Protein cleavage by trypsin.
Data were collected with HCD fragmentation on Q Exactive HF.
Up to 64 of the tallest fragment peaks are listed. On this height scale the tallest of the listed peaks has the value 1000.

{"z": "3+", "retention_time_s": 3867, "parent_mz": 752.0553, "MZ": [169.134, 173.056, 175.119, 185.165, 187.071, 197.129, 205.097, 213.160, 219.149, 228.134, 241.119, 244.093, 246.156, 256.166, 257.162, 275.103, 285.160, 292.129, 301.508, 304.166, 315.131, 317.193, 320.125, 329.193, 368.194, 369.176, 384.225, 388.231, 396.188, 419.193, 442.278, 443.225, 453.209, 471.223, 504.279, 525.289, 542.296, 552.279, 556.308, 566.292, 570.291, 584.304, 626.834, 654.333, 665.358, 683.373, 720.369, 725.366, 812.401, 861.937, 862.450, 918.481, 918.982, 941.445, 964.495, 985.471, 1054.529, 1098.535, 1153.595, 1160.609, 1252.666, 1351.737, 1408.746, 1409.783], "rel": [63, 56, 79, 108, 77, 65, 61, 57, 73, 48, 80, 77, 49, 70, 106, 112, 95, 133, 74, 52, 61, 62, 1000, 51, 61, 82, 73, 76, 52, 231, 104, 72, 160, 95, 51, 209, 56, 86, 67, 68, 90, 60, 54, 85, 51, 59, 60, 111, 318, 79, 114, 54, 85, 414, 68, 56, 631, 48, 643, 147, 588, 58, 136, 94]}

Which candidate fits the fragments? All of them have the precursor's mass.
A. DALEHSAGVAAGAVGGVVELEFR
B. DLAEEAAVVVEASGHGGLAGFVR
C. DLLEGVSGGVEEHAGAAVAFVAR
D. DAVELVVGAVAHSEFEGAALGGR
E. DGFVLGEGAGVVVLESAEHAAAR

E, which is DGFVLGEGAGVVVLESAEHAAAR. Tally of matched b and y ions: 2 for A, 1 for B, 2 for C, 2 for D and 21 for E.

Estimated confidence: very strong, 99%
Peak assignments: 175.119 y1 +R | 246.156 y2 +A | 317.193 y3 +A | 388.231 y4 +A | 525.289 y5 +H | 654.333 y6 +E | 725.366 y7 +A | 812.401 y8 +S | 941.445 y9 +E | 471.223 y9^2+ | 1054.529 y10 +L | 1153.595 y11 +V | 1252.666 y12 +V | 626.834 y12^2+ | 1351.737 y13 +V | 1408.746 y14 +G | 861.937 y18^2+ | 918.481 y19^2+ +L | 173.056 b2 +DG | 320.125 b3 +F | 419.193 b4 +V | 292.129 a3 | 185.165 int VL-CO | 187.071 int GE | 205.097 int GF | 213.160 int VL | 228.134 int AGV | 244.093 int GEG | 256.166 int GVV | 304.166 int GFV | 315.131 int GEGA | 918.982 y19^2+ isotope